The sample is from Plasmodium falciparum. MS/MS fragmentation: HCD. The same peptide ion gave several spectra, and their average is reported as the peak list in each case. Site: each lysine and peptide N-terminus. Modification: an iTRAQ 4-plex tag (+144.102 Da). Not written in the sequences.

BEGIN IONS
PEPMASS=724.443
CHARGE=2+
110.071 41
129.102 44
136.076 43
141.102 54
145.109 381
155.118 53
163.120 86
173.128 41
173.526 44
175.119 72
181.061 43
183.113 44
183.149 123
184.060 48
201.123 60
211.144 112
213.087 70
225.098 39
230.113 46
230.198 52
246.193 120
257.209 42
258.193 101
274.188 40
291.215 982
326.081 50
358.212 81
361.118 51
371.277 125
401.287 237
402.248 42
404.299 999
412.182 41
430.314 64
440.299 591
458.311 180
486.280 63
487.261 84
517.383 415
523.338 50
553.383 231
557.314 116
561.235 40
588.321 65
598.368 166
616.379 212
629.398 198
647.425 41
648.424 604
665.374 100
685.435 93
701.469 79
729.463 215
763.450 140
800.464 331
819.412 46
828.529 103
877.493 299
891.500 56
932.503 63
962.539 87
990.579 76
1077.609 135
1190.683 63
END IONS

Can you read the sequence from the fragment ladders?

The precursor ion at m/z 724.443 carries charge 2+, so its neutral mass is 1446.871 Da.

y ions in order from the C-terminus, measured from water plus a proton (19.018):
y1 291.215: +272.197 = K(+144.10)
y2 404.299: +113.084 = L/I
y3 517.383: +113.084 = L/I
y4 648.424: +131.041 = M
y5 763.450: +115.026 = D
y6 877.493: +114.043 = N
y7 990.579: +113.086 = L/I
y8 1077.609: +87.030 = S
y9 1190.683: +113.074 = L/I
Gap from the last y ion to MH+: 257.20 = L/I with the terminal +144.10

Start at 1.007 (a proton) and follow the b series from the N-terminus:
b1 258.193: +257.186 = L/I with the terminal +144.10
b2 371.277: +113.084 = L/I
b3 458.311: +87.034 = S
b5 685.435: +227.124 = possibly A + R, or L/I + N, or Q + V
b6 800.464: +115.029 = D

Peptide match ILSINDMLLK; calc. mass 1446.872 Da. The masses do not tell L from I, so that choice is not read from the ladders.

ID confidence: firm, 99%
Matched peaks:
145.109 intact tag
173.128 internal-LS-CO
183.113 internal-LS-H2O
201.123 internal-LS
230.198 a1
258.193 b1
274.188 y1-NH3
291.215 y1
358.212 internal-MLL
361.118 internal-NDM
371.277 b2
404.299 y2
430.314 a3
440.299 b3-H2O
458.311 b3
517.383 y3
553.383 b4-H2O
648.424 y4
685.435 b5
763.450 y5
800.464 b6
877.493 y6
990.579 y7
1077.609 y8
1190.683 y9